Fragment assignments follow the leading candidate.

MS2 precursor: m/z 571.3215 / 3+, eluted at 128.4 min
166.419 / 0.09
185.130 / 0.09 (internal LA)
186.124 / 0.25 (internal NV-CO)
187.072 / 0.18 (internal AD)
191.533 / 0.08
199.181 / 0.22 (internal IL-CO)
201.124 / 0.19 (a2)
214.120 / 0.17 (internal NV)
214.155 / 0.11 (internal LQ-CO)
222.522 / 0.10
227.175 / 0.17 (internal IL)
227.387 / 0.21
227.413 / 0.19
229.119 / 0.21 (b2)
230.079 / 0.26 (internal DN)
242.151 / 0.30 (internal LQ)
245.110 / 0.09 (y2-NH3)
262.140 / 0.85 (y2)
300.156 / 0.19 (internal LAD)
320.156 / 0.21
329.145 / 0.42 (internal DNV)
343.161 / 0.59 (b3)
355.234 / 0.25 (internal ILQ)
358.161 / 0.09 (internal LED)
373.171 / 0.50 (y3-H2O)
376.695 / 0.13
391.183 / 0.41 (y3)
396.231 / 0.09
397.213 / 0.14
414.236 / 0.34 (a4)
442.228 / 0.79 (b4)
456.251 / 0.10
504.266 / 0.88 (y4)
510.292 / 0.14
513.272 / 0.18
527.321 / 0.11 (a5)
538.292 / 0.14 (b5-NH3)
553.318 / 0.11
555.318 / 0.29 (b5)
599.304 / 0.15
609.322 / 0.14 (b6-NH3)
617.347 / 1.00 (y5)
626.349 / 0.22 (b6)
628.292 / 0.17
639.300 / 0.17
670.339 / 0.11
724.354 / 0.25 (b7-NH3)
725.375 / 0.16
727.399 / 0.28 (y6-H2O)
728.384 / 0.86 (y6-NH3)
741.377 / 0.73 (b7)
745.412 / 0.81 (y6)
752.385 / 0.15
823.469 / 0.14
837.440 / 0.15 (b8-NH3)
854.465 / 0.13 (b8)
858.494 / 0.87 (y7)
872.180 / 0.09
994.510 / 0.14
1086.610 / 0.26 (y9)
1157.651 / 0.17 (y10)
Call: IDNVLADILQLLEDK
Confidence: 0.99
Modified residues: none
Elemental formula: C76H130N18O26
Calculated monoisotopic mass: 1710.9404 Da
Precursor error: +1.3 ppm
Protein match: site-specific DNA-methyltransferase (adenine-specific) (hsdM, A0A0H2ZNQ8)
Position in protein: 473-487
Organism: Streptococcus pneumoniae

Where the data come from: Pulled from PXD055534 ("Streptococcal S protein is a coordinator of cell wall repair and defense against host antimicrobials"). This sample is of Streptococcus pneumoniae D39 origin. Cells grown in C+Y to OD600 0.2, detergent lysis and sonication, GFP-Trap pull-down; on-bead miST digestion (deoxycholate, chloroacetamide, Trypsin/LysC), SCX desalting; LC-MS/MS on Orbitrap Exploris 480. Sample details: strain: D39; material: cell lysate; medium: C+Y medium; time: exponential phase (OD600 0.2); extract: GFP-Trap pull-down. The protease here was trypsin. Which instrument? Orbitrap Exploris 480.